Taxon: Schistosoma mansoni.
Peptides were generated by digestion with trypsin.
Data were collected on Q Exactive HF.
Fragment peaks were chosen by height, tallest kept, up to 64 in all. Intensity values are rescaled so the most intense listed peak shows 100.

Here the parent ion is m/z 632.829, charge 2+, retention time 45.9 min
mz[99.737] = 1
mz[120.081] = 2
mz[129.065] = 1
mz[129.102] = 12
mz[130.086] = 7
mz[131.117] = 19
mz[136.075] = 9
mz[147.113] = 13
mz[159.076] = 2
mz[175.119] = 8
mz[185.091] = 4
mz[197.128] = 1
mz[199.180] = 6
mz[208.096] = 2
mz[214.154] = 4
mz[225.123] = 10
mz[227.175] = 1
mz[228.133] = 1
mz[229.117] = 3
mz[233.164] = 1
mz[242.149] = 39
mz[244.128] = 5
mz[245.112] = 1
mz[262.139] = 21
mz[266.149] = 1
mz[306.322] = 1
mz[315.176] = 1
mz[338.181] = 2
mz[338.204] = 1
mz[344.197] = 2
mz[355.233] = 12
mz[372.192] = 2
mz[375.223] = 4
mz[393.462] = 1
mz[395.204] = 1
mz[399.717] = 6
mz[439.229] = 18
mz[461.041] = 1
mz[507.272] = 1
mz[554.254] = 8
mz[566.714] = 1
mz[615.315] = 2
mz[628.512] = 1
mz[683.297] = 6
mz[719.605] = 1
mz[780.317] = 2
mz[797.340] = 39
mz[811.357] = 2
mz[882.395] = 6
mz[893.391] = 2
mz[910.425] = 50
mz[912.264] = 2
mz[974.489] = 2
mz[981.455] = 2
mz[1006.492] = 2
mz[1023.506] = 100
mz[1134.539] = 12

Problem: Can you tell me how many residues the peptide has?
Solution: 10 residues in total.

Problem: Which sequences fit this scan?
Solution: {"IQLINEDTYR": "high"}

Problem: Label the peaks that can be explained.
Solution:
m/z 175.119: y1
m/z 338.181: y2
m/z 439.229: y3
m/z 554.254: y4
m/z 683.297: y5
m/z 797.340: y6
m/z 910.425: y7
m/z 1023.506: y8
m/z 242.149: b2
m/z 355.233: b3
m/z 780.317: y6-NH3
m/z 893.391: y7-NH3
m/z 1134.539: y9-NH3
m/z 225.123: b2-NH3
m/z 338.204: b3-NH3
m/z 214.154: a2
m/z 199.180: int LI-CO
m/z 227.175: int LI
m/z 228.133: int IN
m/z 136.075: imm(Y)

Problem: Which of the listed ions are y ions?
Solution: y1, y2, y3, y4, y5, y6, y7 and y8.

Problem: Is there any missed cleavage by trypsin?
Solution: No site was missed.

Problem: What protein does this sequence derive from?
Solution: Titin (A0A5K4F423), residues 3569 to 3578.